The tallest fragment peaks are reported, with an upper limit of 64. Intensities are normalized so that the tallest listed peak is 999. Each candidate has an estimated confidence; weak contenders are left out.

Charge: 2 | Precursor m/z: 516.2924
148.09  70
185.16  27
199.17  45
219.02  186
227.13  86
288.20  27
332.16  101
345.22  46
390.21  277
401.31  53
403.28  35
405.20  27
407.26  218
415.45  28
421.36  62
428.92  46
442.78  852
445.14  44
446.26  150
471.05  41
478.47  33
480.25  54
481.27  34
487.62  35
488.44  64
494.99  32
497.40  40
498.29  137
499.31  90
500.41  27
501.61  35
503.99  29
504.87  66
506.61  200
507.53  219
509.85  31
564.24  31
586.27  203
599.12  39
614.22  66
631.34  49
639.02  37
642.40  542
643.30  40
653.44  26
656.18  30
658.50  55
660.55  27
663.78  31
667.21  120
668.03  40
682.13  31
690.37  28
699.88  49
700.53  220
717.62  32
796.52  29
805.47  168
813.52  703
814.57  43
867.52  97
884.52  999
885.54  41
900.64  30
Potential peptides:
- LIYPVNIAE: very strong, 99%
PTMs: none; Molecular formula: C49H78N10O14; Calculated monoisotopic mass: 1030.5699 Da; Share of listed intensity explained: 57%; Backbone bonds with an ion: 6 of 8; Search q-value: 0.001; Measured neutral mass: 1030.570 Da
Fragment ions: 884.52 (b8) | 813.52 (b7) | 642.40 (y6) | 390.21 (b3) | 700.53 (b6) | 507.53 (precursor-H2O(2+)) | 586.27 (b5) | 219.02 (y2) | 805.47 (y7) | 446.26 (y4) | 332.16 (y3) | 867.52 (b8-NH3) | 227.13 (b2) | 148.09 (y1) | 199.17 (a2) | 814.57 (b7 isotope) | 885.54 (b8 isotope) | 643.30 (y6 isotope) | 796.52 (b7-NH3)

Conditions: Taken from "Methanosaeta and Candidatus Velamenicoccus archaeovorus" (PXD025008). Proteins were subjected to digestion with trypsin. Data were collected with CID fragmentation on LTQ Orbitrap Velos. Low-resolution MS/MS; allow 0.5 m/z on fragment masses.